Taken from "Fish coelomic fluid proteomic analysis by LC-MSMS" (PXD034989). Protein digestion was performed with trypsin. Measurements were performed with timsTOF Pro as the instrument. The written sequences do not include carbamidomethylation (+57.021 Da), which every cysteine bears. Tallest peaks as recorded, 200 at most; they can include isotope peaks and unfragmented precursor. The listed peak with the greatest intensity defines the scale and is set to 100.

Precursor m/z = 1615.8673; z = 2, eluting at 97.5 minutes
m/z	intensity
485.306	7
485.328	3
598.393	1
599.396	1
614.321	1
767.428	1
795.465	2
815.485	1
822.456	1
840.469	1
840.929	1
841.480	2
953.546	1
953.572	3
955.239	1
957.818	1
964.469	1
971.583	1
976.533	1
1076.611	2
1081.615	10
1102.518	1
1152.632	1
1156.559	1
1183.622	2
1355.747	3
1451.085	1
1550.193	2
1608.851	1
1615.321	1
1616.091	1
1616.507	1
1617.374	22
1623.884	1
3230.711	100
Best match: AIDQSVLLLQPEQELTVDYVYSQLPLQK 60% / other 40%
Measured neutral mass: 3229.720 Da
Labelled peaks: 485.306 is y4+ | 598.393 is y5+ | 614.321 is b6+ | 795.465 is y7-H2O+ | 822.456 is b8-H2O+ | 840.469 is b8+ | 953.572 is b9+ | 976.533 is y8+ | 1081.615 is b10+ | 3230.711 is parent+